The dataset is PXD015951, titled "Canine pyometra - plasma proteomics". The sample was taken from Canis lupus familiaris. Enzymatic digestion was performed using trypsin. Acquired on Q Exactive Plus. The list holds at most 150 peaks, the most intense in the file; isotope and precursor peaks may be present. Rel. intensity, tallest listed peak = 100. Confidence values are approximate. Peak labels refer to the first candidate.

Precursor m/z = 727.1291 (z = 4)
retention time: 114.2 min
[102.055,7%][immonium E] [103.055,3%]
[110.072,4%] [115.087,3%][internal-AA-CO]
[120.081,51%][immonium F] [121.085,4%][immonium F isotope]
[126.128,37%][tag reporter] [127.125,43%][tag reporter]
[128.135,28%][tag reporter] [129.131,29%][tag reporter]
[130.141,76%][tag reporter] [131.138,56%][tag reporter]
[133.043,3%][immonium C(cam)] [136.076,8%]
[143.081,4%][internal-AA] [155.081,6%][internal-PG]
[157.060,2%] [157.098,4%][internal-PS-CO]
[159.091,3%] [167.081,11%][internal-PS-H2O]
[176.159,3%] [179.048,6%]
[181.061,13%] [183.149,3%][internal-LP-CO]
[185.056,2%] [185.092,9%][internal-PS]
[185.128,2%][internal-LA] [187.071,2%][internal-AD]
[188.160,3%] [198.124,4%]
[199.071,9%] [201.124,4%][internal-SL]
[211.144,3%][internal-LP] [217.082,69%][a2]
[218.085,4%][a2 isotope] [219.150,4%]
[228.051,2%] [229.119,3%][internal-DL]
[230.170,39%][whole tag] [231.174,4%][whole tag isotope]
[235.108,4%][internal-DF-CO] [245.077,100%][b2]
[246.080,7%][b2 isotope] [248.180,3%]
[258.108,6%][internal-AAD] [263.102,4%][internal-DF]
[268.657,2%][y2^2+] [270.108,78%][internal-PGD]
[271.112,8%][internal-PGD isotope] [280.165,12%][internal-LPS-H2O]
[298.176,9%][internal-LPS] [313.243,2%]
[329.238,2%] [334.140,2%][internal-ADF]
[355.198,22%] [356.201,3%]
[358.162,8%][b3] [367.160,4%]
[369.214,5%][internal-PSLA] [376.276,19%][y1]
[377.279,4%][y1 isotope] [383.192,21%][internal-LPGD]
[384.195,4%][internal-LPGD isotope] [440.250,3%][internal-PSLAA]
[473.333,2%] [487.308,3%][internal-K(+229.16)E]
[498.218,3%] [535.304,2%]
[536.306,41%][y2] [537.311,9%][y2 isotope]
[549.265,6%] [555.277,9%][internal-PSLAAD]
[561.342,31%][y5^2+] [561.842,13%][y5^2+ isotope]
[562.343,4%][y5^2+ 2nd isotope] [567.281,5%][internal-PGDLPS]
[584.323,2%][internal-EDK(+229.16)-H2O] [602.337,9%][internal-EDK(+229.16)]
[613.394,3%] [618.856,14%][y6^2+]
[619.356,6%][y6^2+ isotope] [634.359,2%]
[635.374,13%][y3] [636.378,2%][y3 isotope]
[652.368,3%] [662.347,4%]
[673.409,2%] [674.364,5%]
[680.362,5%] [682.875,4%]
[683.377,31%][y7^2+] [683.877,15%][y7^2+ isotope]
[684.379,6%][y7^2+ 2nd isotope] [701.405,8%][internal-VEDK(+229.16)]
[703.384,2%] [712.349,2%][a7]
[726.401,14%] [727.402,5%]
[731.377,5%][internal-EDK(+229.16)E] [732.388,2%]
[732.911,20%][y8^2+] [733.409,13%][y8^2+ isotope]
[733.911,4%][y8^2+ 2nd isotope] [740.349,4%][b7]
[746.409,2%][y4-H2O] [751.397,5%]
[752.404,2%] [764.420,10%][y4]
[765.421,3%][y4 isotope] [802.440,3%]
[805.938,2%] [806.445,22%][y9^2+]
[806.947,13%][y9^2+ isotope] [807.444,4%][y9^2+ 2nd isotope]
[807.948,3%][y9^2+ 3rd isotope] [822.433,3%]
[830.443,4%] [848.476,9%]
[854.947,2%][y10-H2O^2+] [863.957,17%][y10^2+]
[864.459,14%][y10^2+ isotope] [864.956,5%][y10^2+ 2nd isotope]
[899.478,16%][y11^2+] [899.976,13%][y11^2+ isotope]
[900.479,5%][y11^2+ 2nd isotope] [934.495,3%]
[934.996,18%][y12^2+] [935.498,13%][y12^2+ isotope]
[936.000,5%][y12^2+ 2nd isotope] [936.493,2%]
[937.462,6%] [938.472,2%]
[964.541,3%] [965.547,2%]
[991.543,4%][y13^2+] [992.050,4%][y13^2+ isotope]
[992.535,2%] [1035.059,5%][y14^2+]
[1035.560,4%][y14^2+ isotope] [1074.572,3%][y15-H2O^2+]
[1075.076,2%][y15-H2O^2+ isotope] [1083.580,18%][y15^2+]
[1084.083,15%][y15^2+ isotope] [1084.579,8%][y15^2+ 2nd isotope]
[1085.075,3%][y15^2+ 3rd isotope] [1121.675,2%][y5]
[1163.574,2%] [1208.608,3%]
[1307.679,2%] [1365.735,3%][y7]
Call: DELPGDLPSLAADFVEDK(+229.16)EVC(+57.02)K(+229.16) (99%)
Mods: a TMT 6/10/11-plex tag on K18, carbamidomethylation on C21 and a TMT 6/10/11-plex tag on K22; Share of listed intensity explained: 85%; From protein: Albumin (ALB, P49822); Protein's organism: Canis lupus